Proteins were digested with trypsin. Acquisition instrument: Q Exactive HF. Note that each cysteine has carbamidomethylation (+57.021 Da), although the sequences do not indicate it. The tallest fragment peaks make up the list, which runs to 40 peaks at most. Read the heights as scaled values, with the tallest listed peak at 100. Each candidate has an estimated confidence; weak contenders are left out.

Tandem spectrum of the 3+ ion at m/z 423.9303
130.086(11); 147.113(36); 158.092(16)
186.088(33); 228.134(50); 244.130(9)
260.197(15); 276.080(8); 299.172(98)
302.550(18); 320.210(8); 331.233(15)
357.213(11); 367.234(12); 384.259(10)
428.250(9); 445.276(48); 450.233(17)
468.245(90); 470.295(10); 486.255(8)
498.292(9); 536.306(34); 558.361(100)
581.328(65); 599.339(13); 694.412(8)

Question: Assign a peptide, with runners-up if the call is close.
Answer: EIKDLILNAIK
Match probability: 99%
Alternative assignments: -

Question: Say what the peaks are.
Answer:
130.086 y1-NH3+
147.113 y1+
158.092 internal NA-CO
186.088 internal NA
228.134 internal LN
244.130 internal KD
260.197 y2+
299.172 internal LNA
331.233 y3+
357.213 internal IKD
384.259 y7-NH3++
428.250 y4-NH3+
445.276 y4+
468.245 b4-H2O+
470.295 internal IKDL
486.255 b4+
558.361 y5+
581.328 b5-H2O+
599.339 b5+
694.412 b6-H2O+